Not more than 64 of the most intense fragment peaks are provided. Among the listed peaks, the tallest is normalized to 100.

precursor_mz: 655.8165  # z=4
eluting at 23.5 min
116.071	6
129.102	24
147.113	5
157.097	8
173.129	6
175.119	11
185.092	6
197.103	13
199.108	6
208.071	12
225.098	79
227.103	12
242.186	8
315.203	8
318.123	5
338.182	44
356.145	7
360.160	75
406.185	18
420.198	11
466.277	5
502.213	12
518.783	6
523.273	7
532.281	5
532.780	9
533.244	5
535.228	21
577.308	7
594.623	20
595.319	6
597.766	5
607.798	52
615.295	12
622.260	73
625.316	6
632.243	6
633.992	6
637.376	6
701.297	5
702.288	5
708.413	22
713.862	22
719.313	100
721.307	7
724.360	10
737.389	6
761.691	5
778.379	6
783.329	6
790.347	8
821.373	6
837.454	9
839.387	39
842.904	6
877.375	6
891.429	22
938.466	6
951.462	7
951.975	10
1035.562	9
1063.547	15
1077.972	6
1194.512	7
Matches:
1. SHLKEEDPEEPRKPASAPSEAC(+57.02)R - 0.99
PTMs: carbamidomethylation on C22
Precursor error: +0.8 ppm
Share of listed intensity explained: 74%
Cleavages seen: 16 of 22
Source protein: Rho family-interacting cell polarization regulator 2 (RIPOR2, Q9Y4F9)
Location: 498-520
Assigned peaks: 157.10 is int(PS-CO); 175.12 is y1; 185.09 is int(PS); 197.10 is a2; 199.11 is b5 3+; 225.10 is b2; 227.10 is int(PE); 242.19 is int(LK); 318.12 is y2-NH3; 338.18 is b3; 356.15 is int(PEE); 360.16 is y6 2+; 406.19 is y3; 420.20 is b7 2+; 466.28 is b4; 502.21 is int(KEED); 533.24 is b9 2+; 535.23 is y4; 577.31 is b5-H2O; 594.62 is y16 3+; 595.32 is b5; 597.77 is b10 2+; 622.26 is y5; 637.38 is int(PRKPAS); 701.30 is y6-H2O; 702.29 is y6-NH3; 713.86 is y13 2+; 719.31 is y6; 724.36 is b6; 737.39 is int(PEEPRK); 761.69 is y20 3+; 778.38 is y14 2+; 790.35 is y7; 821.37 is b7-H2O; 839.39 is b7; 842.90 is y15 2+; 877.38 is y8; 891.43 is y16 2+; 951.46 is b17 2+; 1194.51 is b10

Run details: Species sampled: Homo sapiens. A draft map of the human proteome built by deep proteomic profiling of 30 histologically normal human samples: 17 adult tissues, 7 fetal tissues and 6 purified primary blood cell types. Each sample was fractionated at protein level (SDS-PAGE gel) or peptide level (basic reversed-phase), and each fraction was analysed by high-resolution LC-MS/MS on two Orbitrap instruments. Recorded for this sample: clinical group: histologically normal; time: adult; material: B cells; extract: basic reversed-phase peptide fractionation; method: basic reversed-phase fractionation, LTQ Orbitrap Elite; fraction: 10. Proteins were digested with trypsin. The experiment used HCD for fragmentation.